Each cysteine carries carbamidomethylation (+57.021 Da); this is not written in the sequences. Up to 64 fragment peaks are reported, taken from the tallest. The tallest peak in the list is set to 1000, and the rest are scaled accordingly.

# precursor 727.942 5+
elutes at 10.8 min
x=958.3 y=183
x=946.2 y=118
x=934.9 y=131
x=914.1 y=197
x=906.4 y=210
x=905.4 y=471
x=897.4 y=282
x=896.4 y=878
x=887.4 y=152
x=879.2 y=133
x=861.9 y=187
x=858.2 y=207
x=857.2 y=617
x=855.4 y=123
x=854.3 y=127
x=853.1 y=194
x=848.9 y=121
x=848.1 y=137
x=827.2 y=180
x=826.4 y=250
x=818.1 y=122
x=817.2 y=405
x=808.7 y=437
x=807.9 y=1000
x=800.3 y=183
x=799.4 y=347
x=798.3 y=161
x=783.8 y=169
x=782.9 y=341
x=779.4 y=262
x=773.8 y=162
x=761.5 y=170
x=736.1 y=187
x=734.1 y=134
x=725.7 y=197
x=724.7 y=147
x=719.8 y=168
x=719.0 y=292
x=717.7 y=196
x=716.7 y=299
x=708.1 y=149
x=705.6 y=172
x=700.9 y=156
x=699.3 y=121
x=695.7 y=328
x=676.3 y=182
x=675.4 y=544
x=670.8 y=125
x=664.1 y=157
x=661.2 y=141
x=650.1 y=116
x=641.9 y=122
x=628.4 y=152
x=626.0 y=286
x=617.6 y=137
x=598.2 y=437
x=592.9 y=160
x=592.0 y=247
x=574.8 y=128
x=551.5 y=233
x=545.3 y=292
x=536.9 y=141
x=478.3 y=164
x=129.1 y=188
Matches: {"SRGPSPNTHTTGGVTNSASLVGSGNNSGHSGNANANEK": "90%"}
PTMs: none
Share of listed intensity explained: 35%
Backbone bonds with an ion: 7 of 37
Observed mass: 3634.674 Da
Order not shown by the fragments: S1-G13, T15-N16, A18-S19, L20-V21, G22-S30, G31-K38
Annotated peaks: y(8) at 817.2; y(17)++ at 807.9; y(19)++ at 914.1; b(13)++ at 626.0; b(14)++ at 675.4; b(16)++ at 782.9; b(17)++ at 826.4; b(19)++ at 905.4; y(9)-NH3 at 887.4; b(19)-H2O++ at 896.4; b(8)-H2O or y(16)++ at 779.4; b(18)++ or y(28)-H2O+++ at 861.9; precursor-H2O^5 at 724.7; y(8) 13C at 818.1

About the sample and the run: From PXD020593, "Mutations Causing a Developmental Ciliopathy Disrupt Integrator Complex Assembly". The study's record names Drosophila melanogaster and Homo sapiens. Experimental condition: strain: S2. enzyme=trypsin. Measurements were performed with Orbitrap Fusion as the instrument. Fragment m/z values are accurate only to about 0.5.